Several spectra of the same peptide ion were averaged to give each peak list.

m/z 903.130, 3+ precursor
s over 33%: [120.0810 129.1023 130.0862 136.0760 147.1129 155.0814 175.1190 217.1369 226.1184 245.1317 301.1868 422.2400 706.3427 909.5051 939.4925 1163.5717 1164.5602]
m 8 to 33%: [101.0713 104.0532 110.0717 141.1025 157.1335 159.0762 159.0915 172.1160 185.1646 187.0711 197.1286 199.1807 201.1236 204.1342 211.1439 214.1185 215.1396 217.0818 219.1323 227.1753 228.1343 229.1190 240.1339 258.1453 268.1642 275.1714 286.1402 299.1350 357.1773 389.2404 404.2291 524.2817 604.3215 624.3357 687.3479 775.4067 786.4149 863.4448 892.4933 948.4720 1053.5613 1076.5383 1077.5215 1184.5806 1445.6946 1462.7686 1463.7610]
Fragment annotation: 101.0713 = Imm-Q, 120.0810 = Imm-F, 129.1023 = y1-H2O, 130.0862 = y1-NH3, 147.1129 = y1, 204.1342 = y2, 226.1184 = int. PAG, 240.1339 = int. APA, 258.1453 = y3-NH3, 268.1642 = y5²⁺, 275.1714 = y3, 357.1773 = int. NIE, 404.2291 = y4-H2O, 422.2400 = y4, 524.2817 = int. PAGANI, 687.3479 = b6, 786.4149 = b7, 939.4925 = y8, 1462.7686 = y14, 1463.7610 = y14 M+1
Leading candidate: GDKLC[+57.0215]LVTDATAPAGANIEQFIFAGK
P(correct): 90%
Not ruled out: none found
Formula: C120H191N31O38S
Matched intensity: 33%
Protein match: N-acetylglucosamine-6-phosphate deacetylase (nagA, P0AF18)
Protein positions: 265-290
Stretches of unproven order: G1-L6, T8-A12, P13-I18, E19-F21

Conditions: This one is from Escherichia coli. The technique used to fragment the peptides was HCD.